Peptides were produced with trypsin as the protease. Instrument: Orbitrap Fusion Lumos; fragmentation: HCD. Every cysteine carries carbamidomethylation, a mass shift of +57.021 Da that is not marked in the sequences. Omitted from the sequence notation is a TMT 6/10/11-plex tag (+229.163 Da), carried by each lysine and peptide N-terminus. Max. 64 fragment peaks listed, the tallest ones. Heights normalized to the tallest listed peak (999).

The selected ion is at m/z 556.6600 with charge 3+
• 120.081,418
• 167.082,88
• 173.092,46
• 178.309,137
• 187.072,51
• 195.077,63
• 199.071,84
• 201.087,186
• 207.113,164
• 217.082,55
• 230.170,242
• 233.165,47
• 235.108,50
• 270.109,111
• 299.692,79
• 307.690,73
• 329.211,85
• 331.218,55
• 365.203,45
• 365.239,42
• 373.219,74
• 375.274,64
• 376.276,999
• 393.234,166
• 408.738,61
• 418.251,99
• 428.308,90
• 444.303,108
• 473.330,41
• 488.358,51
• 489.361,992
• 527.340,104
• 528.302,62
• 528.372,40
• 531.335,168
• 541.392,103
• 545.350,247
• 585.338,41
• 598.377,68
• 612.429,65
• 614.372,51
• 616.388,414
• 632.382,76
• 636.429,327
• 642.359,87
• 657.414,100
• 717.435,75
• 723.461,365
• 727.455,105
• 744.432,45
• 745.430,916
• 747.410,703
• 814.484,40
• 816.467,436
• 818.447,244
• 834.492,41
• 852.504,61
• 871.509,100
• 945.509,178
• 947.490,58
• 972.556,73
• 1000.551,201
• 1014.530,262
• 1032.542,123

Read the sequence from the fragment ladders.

The neutral mass calculated from the precursor m/z 556.6600 and charge 3+ is 1666.958 Da.

In the y series, reading runs from the C-terminus and begins at water plus a proton (19.018):
y1 376.276: +357.258 = K(+229.16)
y2 489.361: +113.085 = L/I
y3 636.429: +147.068 = F
y4 723.461: +87.032 = S
y5 852.504: +129.043 = E
MH+ minus the last y ion: 815.46 = a gap that this step does not resolve

b ions read from the N-terminal end; the starting point is a proton (1.007):
b1 331.218: +330.211 = T with the terminal +229.16
b2 444.303: +113.085 = L/I
b3 545.350: +101.047 = T
b4 616.388: +71.038 = A
b5 745.430: +129.042 = E
b6 816.467: +71.037 = A
b7 945.509: +129.042 = E
b8 1032.542: +87.033 = S
Last b ion to whole peptide (MH+, less water): 617.41 = a gap that this step does not resolve

Result: TLTAEAESFLK, 1666.955 Da (calculated). Caveat: nothing in these steps tells L from I.

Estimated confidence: 0.99
Matched peaks:
imm F: 120.081
TA internal: 173.092
ES-H2O internal: 199.071
AE internal: 201.087
SF-CO internal: 207.113
ES internal: 217.082
whole tag: 230.170
SF internal: 235.108
b1: 331.218
y1: 376.276
b2: 444.303
y2: 489.361
b3-H2O: 527.340
b3: 545.350
b4-H2O: 598.377
b4: 616.388
y3: 636.429
a5: 717.435
y4: 723.461
b5: 745.430
b6: 816.467
y5-H2O: 834.492
y5: 852.504
b7: 945.509
b8-H2O: 1014.530
b8: 1032.542